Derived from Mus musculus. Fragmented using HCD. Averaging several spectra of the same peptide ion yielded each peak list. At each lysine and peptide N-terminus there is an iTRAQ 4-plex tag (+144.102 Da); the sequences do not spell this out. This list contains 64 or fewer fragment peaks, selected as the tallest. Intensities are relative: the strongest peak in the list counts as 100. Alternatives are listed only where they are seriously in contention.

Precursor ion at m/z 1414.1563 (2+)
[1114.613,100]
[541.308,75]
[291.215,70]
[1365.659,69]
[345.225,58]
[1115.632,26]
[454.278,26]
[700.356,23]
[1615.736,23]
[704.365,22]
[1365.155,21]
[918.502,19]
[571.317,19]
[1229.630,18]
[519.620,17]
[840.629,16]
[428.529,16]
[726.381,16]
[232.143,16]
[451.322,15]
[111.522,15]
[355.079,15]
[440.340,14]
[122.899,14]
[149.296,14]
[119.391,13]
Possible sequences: {"SLPEES(ph)GEETDTVDPVTLYSYK": "likely", "SLPEESGEET(ph)DTVDPVTLYSYK": "long shot", "SLPEESGEETDT(ph)VDPVTLYSYK": "long shot"}
The fragments leave the site open.
Species: Mus musculus
Annotated peaks, taking the likeliest candidate:
1114.613  y8+
541.308  y3+
291.215  y1+
345.225  b2+
1115.632  y8+ isotope
454.278  y2+
700.356  b5+
1615.736  b14-H3PO4+
704.365  y4+
1365.155  prec-H3PO4++
918.502  y6+
571.317  b4+
1229.630  y9+
232.143  b1+